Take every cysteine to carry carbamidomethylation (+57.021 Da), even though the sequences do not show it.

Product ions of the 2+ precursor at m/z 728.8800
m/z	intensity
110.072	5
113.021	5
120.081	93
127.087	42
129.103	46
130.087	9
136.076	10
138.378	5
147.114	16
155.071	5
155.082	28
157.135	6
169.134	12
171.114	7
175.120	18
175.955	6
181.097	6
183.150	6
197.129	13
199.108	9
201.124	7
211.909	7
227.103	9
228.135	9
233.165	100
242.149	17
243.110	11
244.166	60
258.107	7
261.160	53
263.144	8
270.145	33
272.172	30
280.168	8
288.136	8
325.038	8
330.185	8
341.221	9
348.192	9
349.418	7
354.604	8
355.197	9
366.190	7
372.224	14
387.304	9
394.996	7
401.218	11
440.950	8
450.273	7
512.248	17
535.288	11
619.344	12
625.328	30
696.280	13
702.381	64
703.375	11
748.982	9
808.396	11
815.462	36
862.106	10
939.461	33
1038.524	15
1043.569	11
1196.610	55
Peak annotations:
  147.114 y1 +K
  244.166 y2 +P
  372.224 y3 +Q
  535.288 y4 +Y
  939.461 y7 +Q(+0.98)QF
  1038.524 y8 +V
  1196.610 y10 +SA
  261.160 b2 +IF
  348.192 b3 +S
  129.103 y1-H2O
  130.087 y1-NH3
  355.197 y3-NH3
  330.185 b3-H2O
  401.218 b4-H2O
  233.165 a2
  171.114 internal-AV
  258.107 internal-Q(+0.98)Q
  120.081 imm. F
  136.076 imm. Y
Leading candidate: IFSAVQ(+0.98)QFYQPK
ID confidence: 65%
Also possible: IFSAVQQ(+0.98)FYQPK (35%)
These differ only in where the modification sits.
Source protein: Fanconi anemia group I protein (FANCI, Q9NVI1); Residues: 915-926; Protein's organism: Homo sapiens

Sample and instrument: The sample originates from Homo sapiens. The proteins underwent trypsin digestion. Fragmentation | HCD.